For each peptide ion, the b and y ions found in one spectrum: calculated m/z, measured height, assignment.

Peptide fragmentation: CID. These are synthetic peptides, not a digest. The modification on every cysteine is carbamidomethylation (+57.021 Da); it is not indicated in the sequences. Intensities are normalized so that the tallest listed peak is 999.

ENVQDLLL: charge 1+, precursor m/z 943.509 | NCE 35
343.161	20	b3
471.220	30	b4
586.247	50	b5
601.356	40	y5
699.331	350	b6
700.424	30	y6
812.415	999	b7

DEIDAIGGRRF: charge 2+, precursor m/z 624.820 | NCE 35
245.077	50	b2
322.187	20	y2
353.211	10	y6++
358.161	20	b3
388.730	999	y7++
446.243	50	y8++
473.188	20	b4
502.785	330	y9++
542.281	160	b10++
544.225	40	b5
567.307	919	y10++
592.331	20	y5
776.453	10	y7
927.453	20	b9

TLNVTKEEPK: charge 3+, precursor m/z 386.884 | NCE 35
187.108	220	y3++
215.139	80	b2
244.166	100	y2
366.200	30	y6++
415.735	30	y7++
458.243	40	b8++
472.756	999	y8++
502.251	20	y4
529.298	170	b5
731.393	30	y6